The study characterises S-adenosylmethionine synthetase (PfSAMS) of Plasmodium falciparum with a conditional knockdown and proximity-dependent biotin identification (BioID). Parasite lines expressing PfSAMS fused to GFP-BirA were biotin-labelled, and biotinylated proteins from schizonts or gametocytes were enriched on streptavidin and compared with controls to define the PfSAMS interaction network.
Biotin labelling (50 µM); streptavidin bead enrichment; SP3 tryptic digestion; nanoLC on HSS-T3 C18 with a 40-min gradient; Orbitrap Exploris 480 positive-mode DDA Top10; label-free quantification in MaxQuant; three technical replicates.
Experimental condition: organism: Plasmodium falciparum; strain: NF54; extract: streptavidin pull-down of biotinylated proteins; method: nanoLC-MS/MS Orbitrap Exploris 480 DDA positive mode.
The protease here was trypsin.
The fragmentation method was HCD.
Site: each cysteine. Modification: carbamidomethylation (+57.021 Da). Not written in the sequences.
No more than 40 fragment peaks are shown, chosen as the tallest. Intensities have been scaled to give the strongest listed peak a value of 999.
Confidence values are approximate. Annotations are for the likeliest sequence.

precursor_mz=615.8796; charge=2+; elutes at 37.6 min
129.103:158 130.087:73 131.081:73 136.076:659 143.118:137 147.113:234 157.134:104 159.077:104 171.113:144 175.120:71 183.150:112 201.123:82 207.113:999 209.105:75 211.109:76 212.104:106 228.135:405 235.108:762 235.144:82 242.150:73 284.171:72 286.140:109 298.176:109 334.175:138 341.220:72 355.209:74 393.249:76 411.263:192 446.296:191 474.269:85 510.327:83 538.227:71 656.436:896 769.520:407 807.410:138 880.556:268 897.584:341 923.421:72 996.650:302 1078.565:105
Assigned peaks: 147.113 -> y1 +K, 446.296 -> y4 +SLV, 656.436 -> y6 +PI, 769.520 -> y7 +L, 897.584 -> y8 +Q, 996.650 -> y9 +V, 235.108 -> b2 +AY, 334.175 -> b3 +V, 129.103 -> y1-H2O, 130.087 -> y1-NH3, 880.556 -> y8-NH3, 207.113 -> a2, 201.123 -> IS internal, 228.135 -> VQ internal, 242.150 -> QL internal, 298.176 -> PIS internal, 341.220 -> VQL internal, 411.263 -> LPIS internal, 510.327 -> PISLV internal, 136.076 -> imm. Y
ID: AYVQLPISLVK
Confidence in the match: 99%
Modifications: none
Elemental formula: C59H99N13O15
Calculated monoisotopic mass: 1229.7384 Da
Precursor mass error: +5.1 ppm
Observed mass: 1229.745 Da
Residues the ladder does not order: A1-Y2, P6-I7, S8-V10